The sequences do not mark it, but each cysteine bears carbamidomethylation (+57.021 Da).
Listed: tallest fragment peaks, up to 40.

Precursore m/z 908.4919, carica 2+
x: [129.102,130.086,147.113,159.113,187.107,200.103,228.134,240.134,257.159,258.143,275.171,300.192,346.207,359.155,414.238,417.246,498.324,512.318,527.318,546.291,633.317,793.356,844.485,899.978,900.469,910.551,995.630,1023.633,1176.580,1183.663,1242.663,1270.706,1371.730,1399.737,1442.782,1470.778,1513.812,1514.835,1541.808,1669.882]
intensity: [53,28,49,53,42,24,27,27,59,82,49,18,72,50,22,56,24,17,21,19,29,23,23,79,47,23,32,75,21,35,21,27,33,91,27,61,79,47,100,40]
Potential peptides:
1. SVINLLRNICSEAAQK (prob. 0.99)
Molecular formula: C76H134N24O25S; Precursor error: +1.1 ppm; Share of listed intensity explained: 85%; Bond coverage: 13 of 15; Neutral mass: 1814.969 Da; Residues the ladder does not order: S1-V2, R7-N8
Fragment ions:
ion	m/z
y1	147.113
y2	275.171
y3	346.207
y4	417.246
y5	546.291
y6	633.317
y7	793.356
y10	1176.580
b2	187.107
b3	300.192
b4	414.238
b5	527.318
b8	910.551
b9	1023.633
b9^2	512.318
b10	1183.663
b11	1270.706
b12	1399.737
b13	1470.778
b14	1541.808
b15	1669.882
y1-H2O	129.102
y1-NH3	130.086
y2-H2O	257.159
y2-NH3	258.143
a2	159.113
a13	1442.782
a14	1513.812
precursor-NH3^2	899.978
internal AQ	200.103
internal IN	228.134
internal SEAA	359.155

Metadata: Note that fragmentation was by HCD. Origin: chemical peptide synthesis.